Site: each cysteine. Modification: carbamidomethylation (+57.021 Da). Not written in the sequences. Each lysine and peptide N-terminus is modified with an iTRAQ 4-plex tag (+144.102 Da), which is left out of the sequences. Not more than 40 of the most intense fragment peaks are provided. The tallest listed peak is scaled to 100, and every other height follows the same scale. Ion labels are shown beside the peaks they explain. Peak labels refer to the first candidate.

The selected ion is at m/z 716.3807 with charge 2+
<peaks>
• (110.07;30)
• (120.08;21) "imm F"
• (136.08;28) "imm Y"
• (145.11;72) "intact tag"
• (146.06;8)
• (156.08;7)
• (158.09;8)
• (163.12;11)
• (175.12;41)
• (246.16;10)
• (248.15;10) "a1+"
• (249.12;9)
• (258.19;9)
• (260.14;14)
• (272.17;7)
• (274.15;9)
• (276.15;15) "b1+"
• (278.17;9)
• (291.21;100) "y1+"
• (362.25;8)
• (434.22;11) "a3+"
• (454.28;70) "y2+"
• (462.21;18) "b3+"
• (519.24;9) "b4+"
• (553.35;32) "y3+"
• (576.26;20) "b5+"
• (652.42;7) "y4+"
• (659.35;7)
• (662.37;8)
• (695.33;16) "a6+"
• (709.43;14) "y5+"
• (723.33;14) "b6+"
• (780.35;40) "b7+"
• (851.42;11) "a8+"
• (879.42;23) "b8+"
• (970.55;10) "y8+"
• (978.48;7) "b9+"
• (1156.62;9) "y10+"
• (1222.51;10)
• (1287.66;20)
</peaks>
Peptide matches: {"MGEGGFGVVYK": "99%"}
Mods: only the fixed ones
Molecular formula: C60[13C]6H102N14[15N]2O17S
Calculated mass: 1430.7472 Da
Explained intensity: 71%
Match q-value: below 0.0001
Source protein: Interleukin-1 receptor-associated kinase 4 (Irak4, Q8R4K2)
Protein's organism: Mus musculus
Observed mass: 1430.747 Da

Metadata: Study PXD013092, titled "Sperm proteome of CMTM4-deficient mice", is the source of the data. Taxonomy: Mus musculus. Recorded for this sample: material: sperm; itraq mix: Cmtm4 knockout and wild type. Enzyme used for proteolysis: trypsin. The mass spectrometer was Q Exactive.